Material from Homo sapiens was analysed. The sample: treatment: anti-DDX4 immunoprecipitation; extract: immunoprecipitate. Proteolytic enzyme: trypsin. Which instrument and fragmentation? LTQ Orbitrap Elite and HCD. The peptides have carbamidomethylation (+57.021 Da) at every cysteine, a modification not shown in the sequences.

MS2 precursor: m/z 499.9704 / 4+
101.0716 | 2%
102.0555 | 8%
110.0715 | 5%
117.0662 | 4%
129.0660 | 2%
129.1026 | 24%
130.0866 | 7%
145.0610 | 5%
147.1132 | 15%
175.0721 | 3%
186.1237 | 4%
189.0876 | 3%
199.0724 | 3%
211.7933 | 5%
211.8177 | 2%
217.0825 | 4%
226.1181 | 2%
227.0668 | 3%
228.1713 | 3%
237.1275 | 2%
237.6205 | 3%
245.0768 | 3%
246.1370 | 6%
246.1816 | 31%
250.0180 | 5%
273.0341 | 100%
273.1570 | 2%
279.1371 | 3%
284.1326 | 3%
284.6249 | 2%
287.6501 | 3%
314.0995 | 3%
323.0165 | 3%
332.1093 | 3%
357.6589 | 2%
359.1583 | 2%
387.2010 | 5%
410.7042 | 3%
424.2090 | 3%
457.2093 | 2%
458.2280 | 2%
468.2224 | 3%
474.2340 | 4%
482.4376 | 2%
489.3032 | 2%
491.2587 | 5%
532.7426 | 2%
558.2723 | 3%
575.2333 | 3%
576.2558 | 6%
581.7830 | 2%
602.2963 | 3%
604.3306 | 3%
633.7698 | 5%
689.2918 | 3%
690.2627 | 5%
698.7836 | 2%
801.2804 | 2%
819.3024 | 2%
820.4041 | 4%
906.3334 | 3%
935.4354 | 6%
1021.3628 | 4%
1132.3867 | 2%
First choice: SGKNSQEDSEDSEDKDVK - confident
Mods: none; Formula: C77H125N23O39; Precursor mass error: +1.0 ppm; Share of listed intensity explained: 45%; Cleavages seen: 14 of 17; Observed mass: 1995.852 Da; Order not shown by the fragments: S1-G2, S12-E13, K15-D16
Fragment ions: 101.0716 [Q immonium]; 102.0555 [E immonium]; 117.0662 [a(2)]; 129.1026 [y(1)-H2O]; 130.0866 [y(1)-NH3]; 145.0610 [b(2)]; 147.1132 [y(1)]; 228.1713 [y(2)-H2O]; 237.6205 [b(5)(2+)]; 246.1816 [y(2)]; 273.1570 [b(3)]; 314.0995 [int. EDS-H2O]; 332.1093 [int. EDS]; 357.6589 [b(7)-NH3(2+)]; 359.1583 [int. DKD]; 387.2010 [b(4)]; 410.7042 [y(7)(2+)]; 457.2093 [b(5)-NH3]; 458.2280 [int. DKDV]; 468.2224 [y(8)(2+)]; 474.2340 [b(5)]; 489.3032 [y(4)]; 532.7426 [y(9)(2+)]; 576.2558 [y(10)(2+)]; 602.2963 [b(6)]; 604.3306 [y(5)]; 633.7698 [y(11)(2+)]; 689.2918 [y(12)-H2O(2+)]; 820.4041 [y(7)]; 935.4354 [y(8)]